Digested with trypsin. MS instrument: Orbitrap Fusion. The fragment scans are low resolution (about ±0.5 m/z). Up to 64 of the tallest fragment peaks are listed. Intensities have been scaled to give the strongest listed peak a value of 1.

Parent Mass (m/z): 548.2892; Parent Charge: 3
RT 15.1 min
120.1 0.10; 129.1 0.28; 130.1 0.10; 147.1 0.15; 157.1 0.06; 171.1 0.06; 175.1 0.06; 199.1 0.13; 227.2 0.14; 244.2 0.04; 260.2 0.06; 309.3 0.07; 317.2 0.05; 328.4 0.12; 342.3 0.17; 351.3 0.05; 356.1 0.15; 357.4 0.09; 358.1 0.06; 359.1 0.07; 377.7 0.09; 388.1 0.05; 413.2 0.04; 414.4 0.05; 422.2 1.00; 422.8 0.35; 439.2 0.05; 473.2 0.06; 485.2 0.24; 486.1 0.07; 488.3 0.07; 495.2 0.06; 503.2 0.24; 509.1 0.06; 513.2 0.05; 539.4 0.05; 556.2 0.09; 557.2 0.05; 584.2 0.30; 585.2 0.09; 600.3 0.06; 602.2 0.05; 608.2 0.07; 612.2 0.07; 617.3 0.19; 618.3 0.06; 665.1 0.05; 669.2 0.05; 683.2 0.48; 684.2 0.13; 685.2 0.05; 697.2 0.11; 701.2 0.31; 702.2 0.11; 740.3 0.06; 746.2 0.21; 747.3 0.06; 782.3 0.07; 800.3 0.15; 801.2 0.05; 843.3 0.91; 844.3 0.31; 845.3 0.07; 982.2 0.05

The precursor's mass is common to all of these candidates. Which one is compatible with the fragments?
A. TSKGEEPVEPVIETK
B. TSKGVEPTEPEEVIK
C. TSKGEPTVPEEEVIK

C, TSKGEPTVPEEEVIK. Number of matched b and y ions: 4 for A, 15 for B and 17 for C.

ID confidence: firm, 99%
Ion assignments:
y1-H2O+	129.1
y1+	147.1
y2+	260.2
b3+	317.2
b7-H2O++ or y3-NH3+	342.3
b7++	351.3
b4-H2O+	356.1
y3+	359.1
y7++	422.2
b5-H2O+	485.2
y4+	488.3
b5+	503.2
y5+	617.3
y5+ iso1	618.3
b13-H2O++ or b7-H2O+	683.2
b7+	701.2
b7+ iso1	702.2
y6+	746.2
y6+ iso1	747.3
b8-H2O+	782.3
b8+	800.3
b8+ iso1	801.2
y7+	843.3
y7+ iso1	844.3